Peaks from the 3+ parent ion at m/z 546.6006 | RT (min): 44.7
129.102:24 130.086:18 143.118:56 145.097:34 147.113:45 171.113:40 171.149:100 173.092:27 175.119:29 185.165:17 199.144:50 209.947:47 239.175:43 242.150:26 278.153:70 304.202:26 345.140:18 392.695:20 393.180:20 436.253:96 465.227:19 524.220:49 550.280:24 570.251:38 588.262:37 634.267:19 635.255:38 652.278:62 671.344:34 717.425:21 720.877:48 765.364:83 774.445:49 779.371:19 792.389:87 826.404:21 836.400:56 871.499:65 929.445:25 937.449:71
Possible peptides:
1. VAGTDSGITALQMDMK	confident
Mods: none
Backbone bonds with an ion: 10 of 15
Source protein: Polyribonucleotide nucleotidyltransferase (pnp, P72659)
Neutral mass: 1636.780 Da
Order not fixed by the main ion series: V1-A2, G3-G7
Peak assignments: 129.102: y1-H2O, 130.086: y1-NH3, 143.118: a2, 145.097: int(TA-CO), 147.113: y1, 171.113: b2, 173.092: int(TA), 242.150: int(LQ), 278.153: y2, 345.140: int(AGTD), 393.180: y3, 524.220: y4, 570.251: b7-H2O, 588.262: b7, 634.267: y5-H2O, 635.255: y5-NH3, 652.278: y5, 765.364: y6, 836.400: y7, 937.449: y8

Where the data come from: Sample from Synechocystis sp. PCC 6803 substr. GT-I. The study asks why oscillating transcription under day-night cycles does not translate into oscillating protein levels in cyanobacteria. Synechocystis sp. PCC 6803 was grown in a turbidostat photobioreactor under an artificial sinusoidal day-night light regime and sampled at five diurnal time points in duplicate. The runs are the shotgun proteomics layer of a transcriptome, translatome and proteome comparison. Sample conditions: strain: PCC 6803 substrain GT-I; material: cells; medium: BG-11; setting: turbidostat photobioreactor, artificial day-night light regime, 7% CO2. Digestion of the proteins employed trypsin. Spectra were recorded on Q Exactive HF using HCD fragmentation.